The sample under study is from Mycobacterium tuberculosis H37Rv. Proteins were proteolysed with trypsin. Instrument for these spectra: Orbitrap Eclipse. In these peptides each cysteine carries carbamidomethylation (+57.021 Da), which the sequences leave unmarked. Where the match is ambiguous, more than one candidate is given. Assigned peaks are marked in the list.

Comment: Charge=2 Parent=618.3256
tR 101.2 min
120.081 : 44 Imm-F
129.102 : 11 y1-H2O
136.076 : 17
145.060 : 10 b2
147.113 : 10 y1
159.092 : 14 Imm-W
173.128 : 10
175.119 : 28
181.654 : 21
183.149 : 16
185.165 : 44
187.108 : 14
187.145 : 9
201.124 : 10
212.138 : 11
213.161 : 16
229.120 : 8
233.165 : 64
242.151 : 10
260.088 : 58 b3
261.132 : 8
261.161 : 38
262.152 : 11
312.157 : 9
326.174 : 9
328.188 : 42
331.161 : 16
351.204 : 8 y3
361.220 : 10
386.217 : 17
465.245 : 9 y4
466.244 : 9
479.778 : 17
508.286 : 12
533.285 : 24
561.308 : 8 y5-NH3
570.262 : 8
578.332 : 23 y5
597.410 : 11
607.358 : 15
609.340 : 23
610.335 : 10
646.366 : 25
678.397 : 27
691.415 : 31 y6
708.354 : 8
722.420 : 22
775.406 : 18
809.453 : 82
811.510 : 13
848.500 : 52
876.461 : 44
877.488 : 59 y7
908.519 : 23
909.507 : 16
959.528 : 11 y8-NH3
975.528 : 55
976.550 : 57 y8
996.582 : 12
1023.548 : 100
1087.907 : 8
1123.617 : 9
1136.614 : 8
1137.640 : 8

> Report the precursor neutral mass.
(m/z − 1.00728) × 2 = 1234.637 Da.

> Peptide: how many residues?
Length: 11 residues.

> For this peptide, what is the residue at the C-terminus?
Lysine, symbol K.

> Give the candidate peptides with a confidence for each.
SGDVWLLNGFK
Confidence: firm

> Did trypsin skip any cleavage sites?
No missed sites.

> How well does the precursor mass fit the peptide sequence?
The calculated m/z is 618.3246, so the error is +1.6 ppm.